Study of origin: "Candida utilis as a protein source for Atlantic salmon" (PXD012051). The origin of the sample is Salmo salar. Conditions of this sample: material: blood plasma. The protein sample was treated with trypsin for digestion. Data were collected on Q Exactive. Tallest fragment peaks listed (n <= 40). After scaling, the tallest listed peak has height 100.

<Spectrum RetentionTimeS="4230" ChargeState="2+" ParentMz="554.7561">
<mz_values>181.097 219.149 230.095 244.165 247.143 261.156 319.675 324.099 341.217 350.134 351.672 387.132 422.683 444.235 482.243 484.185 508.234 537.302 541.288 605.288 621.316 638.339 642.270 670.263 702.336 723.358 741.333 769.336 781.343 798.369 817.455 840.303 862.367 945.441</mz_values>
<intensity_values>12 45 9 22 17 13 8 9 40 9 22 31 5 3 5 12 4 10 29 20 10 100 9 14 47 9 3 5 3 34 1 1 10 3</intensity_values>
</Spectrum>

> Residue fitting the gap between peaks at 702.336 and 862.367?
Difference 160.031, in line with cysteine (C) with carbamidomethylation (residue mass 160.031).

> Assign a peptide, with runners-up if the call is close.
VFC[Carbamidomethyl]PPWM[Oxidation]R
Confidence in the match: confident
Next best: -

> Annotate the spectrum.
a2 (219.149), b2 (247.143), y5-CH4SO(2+) (319.675), y5(2+) (351.672), y3-CH4SO (444.235), y3 (508.234), y4-CH4SO (541.288), y4 (605.288), y5-CH4SO (638.339), y5 (702.336), y6-CH4SO (798.369), y6 (862.367), y7-CH4SO (945.441)